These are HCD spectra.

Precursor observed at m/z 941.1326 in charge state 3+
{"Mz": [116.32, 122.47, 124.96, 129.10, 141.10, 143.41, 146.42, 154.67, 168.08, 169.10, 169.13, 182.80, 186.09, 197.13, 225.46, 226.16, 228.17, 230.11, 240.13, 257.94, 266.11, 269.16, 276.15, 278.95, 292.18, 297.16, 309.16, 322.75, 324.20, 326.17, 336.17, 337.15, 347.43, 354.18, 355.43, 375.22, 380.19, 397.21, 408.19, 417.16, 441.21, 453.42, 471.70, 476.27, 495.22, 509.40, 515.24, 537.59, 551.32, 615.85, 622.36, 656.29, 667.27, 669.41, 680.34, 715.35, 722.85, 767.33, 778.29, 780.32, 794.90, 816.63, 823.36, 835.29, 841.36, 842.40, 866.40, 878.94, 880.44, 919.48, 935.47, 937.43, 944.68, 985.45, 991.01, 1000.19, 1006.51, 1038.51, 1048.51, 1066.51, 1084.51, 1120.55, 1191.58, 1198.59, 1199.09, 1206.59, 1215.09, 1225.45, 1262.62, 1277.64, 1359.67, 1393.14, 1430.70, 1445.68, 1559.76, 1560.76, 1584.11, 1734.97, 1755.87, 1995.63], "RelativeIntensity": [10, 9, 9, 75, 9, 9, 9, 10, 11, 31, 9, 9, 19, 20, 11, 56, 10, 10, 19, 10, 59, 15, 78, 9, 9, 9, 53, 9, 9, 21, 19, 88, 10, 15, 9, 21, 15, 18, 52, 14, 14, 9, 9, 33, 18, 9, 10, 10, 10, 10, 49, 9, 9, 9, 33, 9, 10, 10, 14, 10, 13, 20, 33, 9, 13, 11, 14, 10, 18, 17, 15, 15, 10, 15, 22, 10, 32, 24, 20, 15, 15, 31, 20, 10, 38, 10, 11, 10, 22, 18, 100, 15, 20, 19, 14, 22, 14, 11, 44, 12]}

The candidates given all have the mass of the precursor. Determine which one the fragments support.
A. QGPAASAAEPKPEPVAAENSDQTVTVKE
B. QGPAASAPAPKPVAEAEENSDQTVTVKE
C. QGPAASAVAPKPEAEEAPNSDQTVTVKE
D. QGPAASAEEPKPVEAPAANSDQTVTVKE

The peptide is QGPAASAEEPKPVEAPAANSDQTVTVKE (D). Ion types: b and y; matched: 10 for A, 10 for B, 9 for C and 19 for D.

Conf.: confident, 99%
Annotated peaks:
141.10  int PA-CO
168.08  b2-H2O
169.10  int PA
169.13  int PV-CO
186.09  b2
197.13  int PV
226.16  int PK
228.17  int VK
230.11  int QT
240.13  int PAA
266.11  b3-NH3
276.15  y2
297.16  int GPAA
326.17  int PVE
336.17  b4-H2O
337.15  b4-NH3
354.18  b4
375.22  y3
397.21  int PVEA
408.19  b5-NH3
417.16  int SAEE
441.21  int PAANS
476.27  y4
495.22  b6-NH3
551.32  int PKPVE
622.36  int PKPVEA
680.34  y13++
722.85  b15-H2O++
823.36  b9-H2O
841.36  b9
919.48  y8
935.47  parent-NH3+++
991.01  y19++
1006.51  y9
1048.51  b11-H2O
1066.51  b11
1120.55  y10
1191.58  y11
1199.09  y23++
1215.09  b25-H2O++
1262.62  b13
1359.67  y13
1430.70  y14
1445.68  b15-NH3
1559.76  b16
1560.76  b16 M+1
1755.87  y17